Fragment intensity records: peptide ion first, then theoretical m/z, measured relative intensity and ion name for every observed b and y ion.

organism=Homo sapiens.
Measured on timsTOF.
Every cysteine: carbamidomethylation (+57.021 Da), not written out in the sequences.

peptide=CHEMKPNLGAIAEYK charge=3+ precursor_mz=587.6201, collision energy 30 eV
peak_mz 298.097, y 36, ann b2; peak_mz 310.176, y 45, ann y2; peak_mz 427.139, y 37, ann b3; peak_mz 439.219, y 68, ann y3; peak_mz 505.731, y 69, ann b8^2; peak_mz 510.256, y 95, ann y4
peak_mz 558.180, y 27, ann b4; peak_mz 569.760, y 83, ann b10^2; peak_mz 623.340, y 45, ann y5; peak_mz 626.302, y 47, ann b11^2; peak_mz 661.821, y 100, ann b12^2; peak_mz 667.860, y 38, ann y12^2
peak_mz 686.275, y 63, ann b5; peak_mz 694.377, y 22, ann y6; peak_mz 726.342, y 43, ann b13^2; peak_mz 751.398, y 92, ann y7; peak_mz 800.911, y 47, ann y14^2; peak_mz 864.483, y 25, ann y8
peak_mz 978.525, y 55, ann y9; peak_mz 1010.455, y 41, ann b8; peak_mz 1067.476, y 6, ann b9

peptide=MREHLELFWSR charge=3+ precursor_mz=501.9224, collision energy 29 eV
peak_mz 262.151, y 15, ann y2; peak_mz 398.692, y 16, ann b6^2; peak_mz 448.230, y 3, ann y3; peak_mz 455.234, y 50, ann b7^2; peak_mz 554.250, y 100, ann b4; peak_mz 595.299, y 40, ann y4
peak_mz 667.334, y 8, ann b5; peak_mz 708.383, y 51, ann y5; peak_mz 796.377, y 11, ann b6; peak_mz 837.425, y 26, ann y6; peak_mz 909.461, y 18, ann b7; peak_mz 950.509, y 3, ann y7

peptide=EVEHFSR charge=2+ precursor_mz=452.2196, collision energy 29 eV
peak_mz 229.118, y 30, ann b2; peak_mz 262.151, y 49, ann y2; peak_mz 409.219, y 100, ann y3; peak_mz 495.220, y 48, ann b4; peak_mz 546.278, y 95, ann y4; peak_mz 675.321, y 36, ann y5
peak_mz 729.320, y 49, ann b6; peak_mz 774.389, y 26, ann y6

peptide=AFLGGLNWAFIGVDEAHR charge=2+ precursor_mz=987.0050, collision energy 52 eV
peak_mz 332.197, y 49, ann b3; peak_mz 383.215, y 9, ann y3; peak_mz 389.218, y 46, ann b4; peak_mz 446.240, y 72, ann b5; peak_mz 512.258, y 71, ann y4; peak_mz 559.324, y 65, ann b6
peak_mz 627.284, y 31, ann y5; peak_mz 673.367, y 43, ann b7; peak_mz 726.353, y 7, ann y6; peak_mz 783.374, y 54, ann y7; peak_mz 859.446, y 100, ann b8; peak_mz 896.458, y 40, ann y8
peak_mz 1043.527, y 96, ann y9; peak_mz 1114.564, y 27, ann y10; peak_mz 1190.636, y 35, ann b11

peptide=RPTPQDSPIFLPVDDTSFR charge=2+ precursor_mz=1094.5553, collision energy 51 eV
peak_mz 254.161, y 95, ann b2; peak_mz 355.209, y 100, ann b3; peak_mz 510.267, y 88, ann y4; peak_mz 580.320, y 64, ann b5; peak_mz 625.294, y 65, ann y5; peak_mz 695.347, y 83, ann b6
peak_mz 782.379, y 41, ann b7; peak_mz 992.516, y 28, ann b9; peak_mz 1139.584, y 93, ann b10; peak_mz 1493.763, y 50, ann y13

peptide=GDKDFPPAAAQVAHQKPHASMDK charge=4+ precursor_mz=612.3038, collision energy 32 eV
peak_mz 262.140, y 36, ann y2; peak_mz 379.179, y 100, ann b7^2; peak_mz 450.217, y 45, ann b9^2; peak_mz 457.232, y 7, ann y8^2; peak_mz 480.212, y 91, ann y4; peak_mz 549.764, y 24, ann b11^2
peak_mz 563.246, y 44, ann b5; peak_mz 589.790, y 46, ann y10^2; peak_mz 599.299, y 39, ann b12^2; peak_mz 625.309, y 36, ann y11^2; peak_mz 660.299, y 89, ann b6; peak_mz 674.843, y 50, ann y12^2
peak_mz 738.872, y 35, ann y13^2; peak_mz 774.391, y 65, ann y14^2; peak_mz 785.361, y 55, ann y7; peak_mz 809.910, y 62, ann y15^2; peak_mz 828.389, y 31, ann b8; peak_mz 845.428, y 58, ann y16^2
peak_mz 893.954, y 81, ann y17^2; peak_mz 899.426, y 41, ann b9; peak_mz 970.463, y 32, ann b10; peak_mz 1027.514, y 31, ann b20^2; peak_mz 1041.515, y 59, ann y9; peak_mz 1178.573, y 24, ann y10
peak_mz 1249.611, y 25, ann y11

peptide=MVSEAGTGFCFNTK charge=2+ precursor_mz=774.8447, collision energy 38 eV
peak_mz 318.148, y 100, ann b3; peak_mz 447.191, y 18, ann b4; peak_mz 509.272, y 39, ann y4; peak_mz 518.228, y 26, ann b5; peak_mz 575.249, y 34, ann b6; peak_mz 669.302, y 26, ann y5
peak_mz 676.297, y 10, ann b7; peak_mz 873.392, y 48, ann y7; peak_mz 974.440, y 17, ann y8; peak_mz 1031.462, y 10, ann y9; peak_mz 1102.499, y 42, ann y10; peak_mz 1301.529, y 5, ann b12
peak_mz 1318.573, y 16, ann y12

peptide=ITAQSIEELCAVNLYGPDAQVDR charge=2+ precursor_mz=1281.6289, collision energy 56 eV
peak_mz 389.214, y 13, ann y3; peak_mz 414.235, y 41, ann b4; peak_mz 501.267, y 27, ann b5; peak_mz 517.273, y 59, ann y4; peak_mz 588.310, y 39, ann y5; peak_mz 614.351, y 47, ann b6
peak_mz 703.337, y 41, ann y6; peak_mz 743.393, y 39, ann b7; peak_mz 800.390, y 77, ann y7; peak_mz 857.411, y 100, ann y8; peak_mz 872.436, y 69, ann b8; peak_mz 985.520, y 25, ann b9
peak_mz 1020.474, y 88, ann y9; peak_mz 1133.559, y 40, ann y10; peak_mz 1145.551, y 24, ann b10; peak_mz 1216.588, y 30, ann b11; peak_mz 1247.601, y 62, ann y11; peak_mz 1315.656, y 20, ann b12
peak_mz 1346.670, y 30, ann y12; peak_mz 1417.707, y 30, ann y13; peak_mz 1429.699, y 29, ann b13; peak_mz 1542.783, y 25, ann b14; peak_mz 1577.738, y 6, ann y14; peak_mz 1690.822, y 11, ann y15

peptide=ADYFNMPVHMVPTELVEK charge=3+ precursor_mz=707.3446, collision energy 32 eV
peak_mz 276.155, y 30, ann y2; peak_mz 350.135, y 21, ann b3; peak_mz 408.229, y 9, ann y7^2; peak_mz 488.308, y 4, ann y4; peak_mz 497.203, y 22, ann b4; peak_mz 591.813, y 43, ann y10^2
peak_mz 603.757, y 75, ann b10^2; peak_mz 653.291, y 22, ann b11^2; peak_mz 689.874, y 75, ann y12^2; peak_mz 718.398, y 49, ann y6; peak_mz 742.286, y 15, ann b6; peak_mz 755.394, y 44, ann y13^2
peak_mz 812.415, y 100, ann y14^2; peak_mz 815.451, y 21, ann y7; peak_mz 885.950, y 54, ann y15^2; peak_mz 914.519, y 24, ann y8; peak_mz 967.481, y 28, ann y16^2; peak_mz 987.460, y 22, ann b17^2
peak_mz 1024.995, y 25, ann y17^2; peak_mz 1045.560, y 18, ann y9; peak_mz 1182.619, y 8, ann y10

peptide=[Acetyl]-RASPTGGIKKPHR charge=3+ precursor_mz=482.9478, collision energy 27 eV
peak_mz 312.178, y 4, ann y2; peak_mz 409.231, y 80, ann y3; peak_mz 418.267, y 66, ann y7^2; peak_mz 446.777, y 35, ann y8^2; peak_mz 497.301, y 41, ann y9^2; peak_mz 537.326, y 27, ann y4
peak_mz 555.289, y 29, ann b5; peak_mz 568.333, y 40, ann b11^2; peak_mz 589.344, y 100, ann y11^2; peak_mz 624.862, y 91, ann y12^2; peak_mz 835.526, y 16, ann y7; peak_mz 892.548, y 12, ann y8
peak_mz 910.510, y 21, ann b9; peak_mz 1177.680, y 20, ann y11

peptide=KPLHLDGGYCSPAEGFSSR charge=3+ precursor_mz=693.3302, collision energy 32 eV
peak_mz 425.706, y 36, ann y8^2; peak_mz 469.222, y 68, ann y9^2; peak_mz 491.261, y 46, ann b9^2; peak_mz 682.315, y 100, ann y6; peak_mz 818.452, y 36, ann b8; peak_mz 850.405, y 85, ann y8
peak_mz 926.918, y 37, ann y17^2; peak_mz 981.515, y 20, ann b9; peak_mz 1228.578, y 17, ann b11

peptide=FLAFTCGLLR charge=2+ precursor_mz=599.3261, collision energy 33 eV
peak_mz 261.160, y 92, ann b2; peak_mz 332.197, y 59, ann b3; peak_mz 401.287, y 45, ann y3; peak_mz 458.309, y 57, ann y4; peak_mz 618.339, y 30, ann y5; peak_mz 719.387, y 98, ann y6
peak_mz 866.455, y 43, ann y7; peak_mz 937.492, y 100, ann y8; peak_mz 1050.576, y 29, ann y9